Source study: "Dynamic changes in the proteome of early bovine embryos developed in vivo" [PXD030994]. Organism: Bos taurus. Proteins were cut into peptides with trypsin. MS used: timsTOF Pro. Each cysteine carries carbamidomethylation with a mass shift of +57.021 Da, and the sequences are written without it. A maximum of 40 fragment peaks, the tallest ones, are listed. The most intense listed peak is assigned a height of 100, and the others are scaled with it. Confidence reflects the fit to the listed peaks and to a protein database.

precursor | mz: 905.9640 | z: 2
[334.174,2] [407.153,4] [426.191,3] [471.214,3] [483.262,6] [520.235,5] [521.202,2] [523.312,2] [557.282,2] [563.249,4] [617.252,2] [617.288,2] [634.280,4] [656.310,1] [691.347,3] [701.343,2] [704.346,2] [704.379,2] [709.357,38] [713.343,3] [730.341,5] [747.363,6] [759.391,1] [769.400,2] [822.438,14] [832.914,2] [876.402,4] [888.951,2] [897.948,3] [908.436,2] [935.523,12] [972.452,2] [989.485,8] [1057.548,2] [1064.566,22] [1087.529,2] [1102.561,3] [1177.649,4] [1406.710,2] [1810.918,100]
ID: IYGADNIELLPEAQHK
Estimated probability: 99%
Modified residues: none; Molecular formula: C81H127N21O26; Precursor error: -7.0 ppm; Matched intensity: 88%; Cleavages seen: 10 of 15; Taxon: Bos taurus; Observed mass: 1809.913 Da; Order not shown by the fragments: I1-G3, P11-E12, A13-H15
Ions assigned:
mz,ion
334.17,b3
407.15,internal-YGAD
426.19,internal-PEAQ
483.26,y4
520.24,b5
563.25,internal-PEAQH
617.25,b6-NH3
634.28,b6
691.35,y6-H2O
709.36,y6
730.34,b7-NH3
747.36,b7
822.44,y7
832.91,b15++
876.40,b8
935.52,y8
972.45,b9-NH3
989.49,b9
1064.57,y9
1102.56,b10
1177.65,y10
1406.71,y12
1810.92,prec